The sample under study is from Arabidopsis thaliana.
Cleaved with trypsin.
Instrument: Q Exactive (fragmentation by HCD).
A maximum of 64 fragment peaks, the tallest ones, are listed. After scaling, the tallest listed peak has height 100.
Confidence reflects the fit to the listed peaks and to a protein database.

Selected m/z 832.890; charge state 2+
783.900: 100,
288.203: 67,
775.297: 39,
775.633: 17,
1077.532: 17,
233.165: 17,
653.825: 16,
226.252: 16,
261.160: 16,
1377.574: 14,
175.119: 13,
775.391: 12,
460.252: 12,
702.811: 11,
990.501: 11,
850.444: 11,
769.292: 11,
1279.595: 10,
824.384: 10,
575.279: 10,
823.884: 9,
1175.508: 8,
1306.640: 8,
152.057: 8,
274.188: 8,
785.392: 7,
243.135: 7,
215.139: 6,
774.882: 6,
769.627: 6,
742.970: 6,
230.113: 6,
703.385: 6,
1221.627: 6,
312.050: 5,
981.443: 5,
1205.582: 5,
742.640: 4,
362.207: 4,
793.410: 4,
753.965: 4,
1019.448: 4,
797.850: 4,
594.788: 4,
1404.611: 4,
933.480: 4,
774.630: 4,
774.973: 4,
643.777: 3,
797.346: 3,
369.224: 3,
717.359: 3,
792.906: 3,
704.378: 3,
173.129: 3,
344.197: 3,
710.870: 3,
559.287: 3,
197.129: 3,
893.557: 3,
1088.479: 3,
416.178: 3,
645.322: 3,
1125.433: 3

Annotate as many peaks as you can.
y1	175.12
int(LT-H2O)	197.13
int(LT)	215.14
int(TQ)	230.11
a2	233.17
b2	261.16
y2	288.20
b3-H2O	344.20
b3	362.21
int(KDGD)	416.18
y4	460.25
b5-H2O	559.29
y5	575.28
y11-NH3^2	643.78
y12-H3PO4^2	653.83
y12^2	702.81
b7-H3PO4	717.36
prec-H3PO4^2	783.90
prec-H2O^2	823.88
prec-H2O^2+i	824.38
y7	850.44
y8-H3PO4	933.48
y9-H3PO4	990.50
y10-H3PO4	1077.53
y9	1088.48
y10	1175.51
y11-H3PO4	1205.58
b12-H3PO4	1279.60
y12-H3PO4	1306.64
b12	1377.57
y12	1404.61

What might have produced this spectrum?
FLTQSGT(ph)FKDGDLR
Chance of being right: 0.98
Runners-up: none close

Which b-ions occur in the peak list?
b2, b3 and b12.

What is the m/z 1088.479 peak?
Assignment for m/z 1088.479: y9, i.e. the last 9 residues (GTFKDGDLR), charge 1+.

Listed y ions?
y1, y2, y4, y5, y7, y9, y10 and y12.

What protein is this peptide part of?
Mitogen-activated protein kinase kinase 1 (MKK1, Q94A06), residues 23 to 36 (other genes whose proteins hold it: 3).